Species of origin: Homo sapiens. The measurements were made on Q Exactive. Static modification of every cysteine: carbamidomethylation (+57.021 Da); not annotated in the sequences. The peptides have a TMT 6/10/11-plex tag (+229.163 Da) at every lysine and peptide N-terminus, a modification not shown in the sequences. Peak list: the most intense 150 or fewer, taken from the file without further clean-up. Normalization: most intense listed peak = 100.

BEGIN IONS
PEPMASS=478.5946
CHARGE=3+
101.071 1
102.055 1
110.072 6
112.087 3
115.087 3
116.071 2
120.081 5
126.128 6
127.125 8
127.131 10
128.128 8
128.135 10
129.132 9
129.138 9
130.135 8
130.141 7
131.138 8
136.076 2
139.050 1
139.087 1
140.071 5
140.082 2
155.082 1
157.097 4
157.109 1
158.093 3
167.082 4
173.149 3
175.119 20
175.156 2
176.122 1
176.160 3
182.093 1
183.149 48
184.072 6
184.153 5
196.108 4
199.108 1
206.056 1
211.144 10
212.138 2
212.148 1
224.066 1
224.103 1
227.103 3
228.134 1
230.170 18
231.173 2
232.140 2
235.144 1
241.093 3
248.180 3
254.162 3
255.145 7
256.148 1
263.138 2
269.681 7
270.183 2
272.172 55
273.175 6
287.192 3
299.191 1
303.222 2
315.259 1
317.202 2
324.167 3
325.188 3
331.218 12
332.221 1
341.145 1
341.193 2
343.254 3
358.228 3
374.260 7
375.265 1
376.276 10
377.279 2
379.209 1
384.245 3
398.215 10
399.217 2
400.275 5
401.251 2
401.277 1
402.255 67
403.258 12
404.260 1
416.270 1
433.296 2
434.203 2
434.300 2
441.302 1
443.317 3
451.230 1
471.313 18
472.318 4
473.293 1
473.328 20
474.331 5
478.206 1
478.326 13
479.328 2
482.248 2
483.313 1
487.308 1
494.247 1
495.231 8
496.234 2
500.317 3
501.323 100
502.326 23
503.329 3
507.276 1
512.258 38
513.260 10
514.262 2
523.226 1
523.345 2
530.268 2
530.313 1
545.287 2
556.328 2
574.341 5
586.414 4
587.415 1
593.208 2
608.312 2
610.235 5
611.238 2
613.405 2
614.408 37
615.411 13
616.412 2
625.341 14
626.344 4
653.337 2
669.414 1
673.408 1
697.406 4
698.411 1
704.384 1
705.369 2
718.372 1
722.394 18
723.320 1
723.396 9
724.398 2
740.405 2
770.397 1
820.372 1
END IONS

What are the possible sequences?
TAVIPINGS(ph)PR, confident

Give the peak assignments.
imm(R-17): 112.087
reporter ion: 126.128
reporter ion: 127.125
reporter ion: 127.131
reporter ion: 128.128
reporter ion: 128.135
reporter ion: 129.132
reporter ion: 129.138
reporter ion: 130.135
reporter ion: 130.141
reporter ion: 131.138
y(1)-18: 157.109
y(1)-17: 158.093
y(1): 175.119
y(1) isotope: 176.122
internal-IP-28: 183.149
internal-IP-28 isotope: 184.153
internal-IP: 211.144
internal-IP isotope: 212.148
internal-IN: 228.134
intact tag: 230.170
intact tag isotope: 231.173
y(2)-18: 254.162
y(2)-17: 255.145
y(2)-17 isotope: 256.148
y(2): 272.172
y(2) isotope: 273.175
a(1): 303.222
internal-PIN: 325.188
b(1): 331.218
b(1) isotope: 332.221
y(3)-98: 341.193
a(2): 374.260
a(2) isotope: 375.265
b(2)-18: 384.245
y(4)-98: 398.215
y(4)-98 isotope: 399.217
b(2): 402.255
b(2) isotope: 403.258
b(2) 2nd isotope: 404.260
a(3): 473.328
a(3) isotope: 474.331
b(3)-18: 483.313
b(3): 501.323
b(3) isotope: 502.326
b(3) 2nd isotope: 503.329
y(5)-98: 512.258
y(5)-98 isotope: 513.260
y(5)-98 2nd isotope: 514.262
a(4): 586.414
a(4) isotope: 587.415
y(5)-17: 593.208
y(5): 610.235
y(5) isotope: 611.238
b(4): 614.408
b(4) isotope: 615.411
b(4) 2nd isotope: 616.412
y(6)-98: 625.341
y(6)-98 isotope: 626.344
y(7)-98: 722.394
y(6): 723.320
y(7)-98 isotope: 723.396
y(7)-98 2nd isotope: 724.398
y(7): 820.372

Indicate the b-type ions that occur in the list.
b1, b2, b3 and b4.

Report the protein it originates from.
Retinoblastoma-associated protein (RB1, P06400), residues 241 to 251.